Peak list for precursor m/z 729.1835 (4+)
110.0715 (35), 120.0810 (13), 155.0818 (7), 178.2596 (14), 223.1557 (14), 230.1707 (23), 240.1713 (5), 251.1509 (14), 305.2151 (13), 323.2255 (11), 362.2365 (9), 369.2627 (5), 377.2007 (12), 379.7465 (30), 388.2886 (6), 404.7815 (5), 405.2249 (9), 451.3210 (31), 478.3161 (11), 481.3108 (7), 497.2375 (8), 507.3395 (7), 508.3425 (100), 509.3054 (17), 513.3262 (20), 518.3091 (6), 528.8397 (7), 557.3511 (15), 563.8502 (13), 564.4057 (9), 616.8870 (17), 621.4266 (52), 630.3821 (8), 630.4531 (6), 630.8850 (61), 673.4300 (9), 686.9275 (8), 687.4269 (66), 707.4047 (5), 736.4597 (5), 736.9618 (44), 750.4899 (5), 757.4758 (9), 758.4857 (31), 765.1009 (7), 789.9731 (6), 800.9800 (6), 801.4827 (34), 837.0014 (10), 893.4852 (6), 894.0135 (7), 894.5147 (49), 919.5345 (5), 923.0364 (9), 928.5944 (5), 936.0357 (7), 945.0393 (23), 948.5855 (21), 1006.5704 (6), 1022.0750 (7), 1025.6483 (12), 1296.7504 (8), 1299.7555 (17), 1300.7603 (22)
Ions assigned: {"imm H": 110.0715, "imm F": 120.0810, "int PG": 155.0818, "int IH-CO": 223.1557, "int IH": 251.1509, "cleaved tag": 305.2151, "b1 2+": 369.2627, "y4 2+": 379.7465, "b2 2+": 404.7815, "int PGIH": 405.2249, "y1": 451.3210, "b3 2+": 478.3161, "y2": 508.3425, "y7 2+": 513.3262, "int PGIHI": 518.3091, "b4 2+": 528.8397, "b5 2+": 557.3511, "y8 2+": 563.8502, "y3": 621.4266, "b6 2+": 630.8850, "b7 2+": 687.4269, "b8 2+": 736.9618, "y4": 758.4857, "b16 3+": 765.1009, "b9 2+": 801.4827, "b10 2+": 837.0014, "b11 2+": 894.5147, "y6": 928.5944, "b12-H2O 2+": 936.0357, "b12 2+": 945.0393, "b14 2+": 1022.0750, "y7": 1025.6483}
Peptide call: (+304.21)-K(+304.21)AFTGFIVEADTPGIHIGK(+304.21) (99%)
PTMs: a TMTpro tag on the N-terminus, a TMTpro tag on K1 and a TMTpro tag on K19; Chemical formula: C117[13C]21H220N26[15N]6O35; Monoisotopic mass: 2912.6945 Da; Mass error: +3.5 ppm; Matched intensity: 71%; Bonds covered: 18 of 18; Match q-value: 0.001; From protein: Medium-chain specific acyl-CoA dehydrogenase, mitochondrial (Acadm, P45952); Position in protein: 217-235; Observed mass: 2912.705 Da; Termini: one end was not made by the enzyme

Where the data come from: The sample analysed here came from Mus musculus. The sample: material: heart. The sample was digested using trypsin. MS instrument: Orbitrap Fusion Lumos | fragmentation: HCD.